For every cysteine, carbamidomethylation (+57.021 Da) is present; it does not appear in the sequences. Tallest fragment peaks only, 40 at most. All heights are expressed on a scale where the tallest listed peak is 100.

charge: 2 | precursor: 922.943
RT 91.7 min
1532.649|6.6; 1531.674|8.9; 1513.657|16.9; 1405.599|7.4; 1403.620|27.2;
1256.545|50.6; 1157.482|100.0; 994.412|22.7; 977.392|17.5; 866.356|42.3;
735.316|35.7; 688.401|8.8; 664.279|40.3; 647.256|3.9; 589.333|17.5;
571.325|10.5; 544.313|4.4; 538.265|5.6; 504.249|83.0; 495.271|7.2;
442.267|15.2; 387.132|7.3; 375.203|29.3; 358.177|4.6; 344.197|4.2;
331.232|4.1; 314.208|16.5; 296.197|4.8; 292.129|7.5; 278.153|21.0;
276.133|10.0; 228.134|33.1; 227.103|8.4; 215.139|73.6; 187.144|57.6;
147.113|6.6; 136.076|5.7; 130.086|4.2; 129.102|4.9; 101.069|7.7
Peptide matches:
  TLVQFVYQMACPEMK 99%
PTMs: only the fixed ones; Formula: C82H129N19O23S3; Monoisotopic mass: 1843.8671 Da; Backbone bonds with an ion: 12 of 14; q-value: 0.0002; From protein: Cytosol aminopeptidase (S-Lap7, Q500X4); Position in protein: 513-527; Species: Drosophila melanogaster; Neutral mass: 1843.871 Da; Residues the ladder does not order: T1-L2, P12-E13
Peak assignments:
1532.649|6.6 none; 1531.674|8.9 y12; 1513.657|16.9 y12-H2O; 1405.599|7.4 none; 1403.620|27.2 y11;
1256.545|50.6 y10; 1157.482|100.0 y9; 994.412|22.7 y8; 977.392|17.5 y8-NH3; 866.356|42.3 y7;
735.316|35.7 y6; 688.401|8.8 b6; 664.279|40.3 y5; 647.256|3.9 y5-NH3; 589.333|17.5 b5;
571.325|10.5 b5-H2O; 544.313|4.4 none; 538.265|5.6 internal QFVY; 504.249|83.0 y4; 495.271|7.2 none;
442.267|15.2 b4; 387.132|7.3 internal CPE; 375.203|29.3 internal VQF; 358.177|4.6 none; 344.197|4.2 none;
331.232|4.1 none; 314.208|16.5 b3; 296.197|4.8 b3-H2O; 292.129|7.5 internal YQ; 278.153|21.0 y2;
276.133|10.0 internal QF; 228.134|33.1 internal VQ; 227.103|8.4 internal PE; 215.139|73.6 b2; 187.144|57.6 a2;
147.113|6.6 y1; 136.076|5.7 immonium Y; 130.086|4.2 y1-NH3; 129.102|4.9 y1-H2O; 101.069|7.7 none

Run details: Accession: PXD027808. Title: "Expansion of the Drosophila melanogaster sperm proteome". The biological material was derived from Drosophila melanogaster. Conditions of this sample: strain: w1118; material: sperm from seminal vesicles; time: 7 days old; medium: cornmeal medium. Proteolysis was carried out with trypsin. Which instrument? Q Exactive.